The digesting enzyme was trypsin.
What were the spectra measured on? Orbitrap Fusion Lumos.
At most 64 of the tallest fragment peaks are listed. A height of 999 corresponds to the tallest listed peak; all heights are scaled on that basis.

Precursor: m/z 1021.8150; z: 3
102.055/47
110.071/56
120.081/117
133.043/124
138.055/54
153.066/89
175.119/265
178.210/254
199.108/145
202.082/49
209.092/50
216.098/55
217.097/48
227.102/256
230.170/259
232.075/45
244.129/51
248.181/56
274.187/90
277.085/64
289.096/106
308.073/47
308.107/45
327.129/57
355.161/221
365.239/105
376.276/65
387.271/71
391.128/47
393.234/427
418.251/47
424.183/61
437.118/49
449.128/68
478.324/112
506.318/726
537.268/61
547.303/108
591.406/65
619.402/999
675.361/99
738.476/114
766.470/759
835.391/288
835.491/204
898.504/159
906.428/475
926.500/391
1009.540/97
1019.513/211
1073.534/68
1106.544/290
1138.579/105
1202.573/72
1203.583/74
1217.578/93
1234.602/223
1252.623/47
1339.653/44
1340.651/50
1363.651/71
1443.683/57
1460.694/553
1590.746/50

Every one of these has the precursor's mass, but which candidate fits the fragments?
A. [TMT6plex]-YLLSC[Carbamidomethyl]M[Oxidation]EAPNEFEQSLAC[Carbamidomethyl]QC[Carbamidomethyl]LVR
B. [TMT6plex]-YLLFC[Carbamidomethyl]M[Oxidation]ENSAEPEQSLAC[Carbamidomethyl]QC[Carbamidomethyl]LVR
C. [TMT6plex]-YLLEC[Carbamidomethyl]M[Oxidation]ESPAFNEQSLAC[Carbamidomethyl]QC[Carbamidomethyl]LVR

B, sequence [TMT6plex]-YLLFC[Carbamidomethyl]M[Oxidation]ENSAEPEQSLAC[Carbamidomethyl]QC[Carbamidomethyl]LVR.

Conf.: 99%
Labelled peaks: {"175.119": "y1", "274.187": "y2", "387.271": "y3", "547.303": "y4", "675.361": "y5", "835.391": "y6", "906.428": "y7", "1019.513": "y8", "1106.544": "y9", "1234.602": "y10", "1363.651": "y11", "1460.694": "y12", "393.234": "b1", "506.318": "b2", "619.402": "b3", "766.470": "b4", "926.500": "b5", "1073.534": "b6", "1202.573": "b7", "1217.578": "y10-NH3", "1443.683": "y12-NH3", "1009.540": "b6-CH4SO", "1138.579": "b7-CH4SO", "1252.623": "b8-CH4SO", "1339.653": "b9-CH4SO", "365.239": "a1", "478.324": "a2", "591.406": "a3", "738.476": "a4", "898.504": "a5", "199.108": "int. EP-CO", "202.082": "int. NS", "209.092": "int. EP-H2O", "216.098": "int. QS", "227.102": "int. EP", "232.075": "int. AC[Carbamidomethyl]", "277.085": "int. M[Oxidation]E", "289.096": "int. C[Carbamidomethyl]Q", "308.073": "int. C[Carbamidomethyl]M[Oxidation]", "308.107": "int. FC[Carbamidomethyl]", "355.161": "int. PEQ", "391.128": "int. M[Oxidation]EN", "437.118": "int. C[Carbamidomethyl]M[Oxidation]E", "449.128": "int. C[Carbamidomethyl]QC[Carbamidomethyl]", "102.055": "immonium E", "120.081": "immonium F", "133.043": "immonium C(cam)", "230.170": "whole tag", "1203.583": "b7 iso1", "1340.651": "b9-CH4SO iso1"}